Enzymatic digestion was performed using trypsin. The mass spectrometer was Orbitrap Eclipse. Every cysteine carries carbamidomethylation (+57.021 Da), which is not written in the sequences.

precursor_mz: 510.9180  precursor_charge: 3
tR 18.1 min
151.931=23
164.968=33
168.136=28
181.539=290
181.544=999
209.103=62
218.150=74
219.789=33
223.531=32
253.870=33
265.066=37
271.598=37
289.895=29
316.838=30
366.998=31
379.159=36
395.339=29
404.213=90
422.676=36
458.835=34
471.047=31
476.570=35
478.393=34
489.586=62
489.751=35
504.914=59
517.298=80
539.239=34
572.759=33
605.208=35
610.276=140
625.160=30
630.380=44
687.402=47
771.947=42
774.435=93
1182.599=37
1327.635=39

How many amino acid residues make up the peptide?
15 residues.

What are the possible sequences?
AHIGCAM(ox)SGLIADAK, probability 0.99

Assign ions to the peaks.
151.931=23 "n/a"
164.968=33 "n/a"
168.136=28 "n/a"
181.539=290 "n/a"
181.544=999 "n/a"
209.103=62 "b2"
218.150=74 "y2"
219.789=33 "n/a"
223.531=32 "n/a"
253.870=33 "n/a"
265.066=37 "n/a"
271.598=37 "n/a"
289.895=29 "n/a"
316.838=30 "n/a"
366.998=31 "n/a"
379.159=36 "b7²⁺"
395.339=29 "n/a"
404.213=90 "y4"
422.676=36 "b8²⁺"
458.835=34 "n/a"
471.047=31 "n/a"
476.570=35 "n/a"
478.393=34 "n/a"
489.586=62 "precursor-CH4SO³⁺"
489.751=35 "n/a"
504.914=59 "precursor-H2O³⁺"
517.298=80 "y5"
539.239=34 "b5"
572.759=33 "n/a"
605.208=35 "n/a"
610.276=140 "b6"
625.160=30 "n/a"
630.380=44 "y6"
687.402=47 "y7"
771.947=42 "n/a"
774.435=93 "y8"
1182.599=37 "n/a"
1327.635=39 "n/a"

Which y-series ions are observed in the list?
y2, y4, y5, y6, y7 and y8.

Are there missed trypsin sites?
No site was missed.

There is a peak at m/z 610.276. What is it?
The peak at m/z 610.276 belongs to b6, i.e. the first 6 residues (AHIGCA), charge 1+.

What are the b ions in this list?
b2, b5, b6, b7 and b8.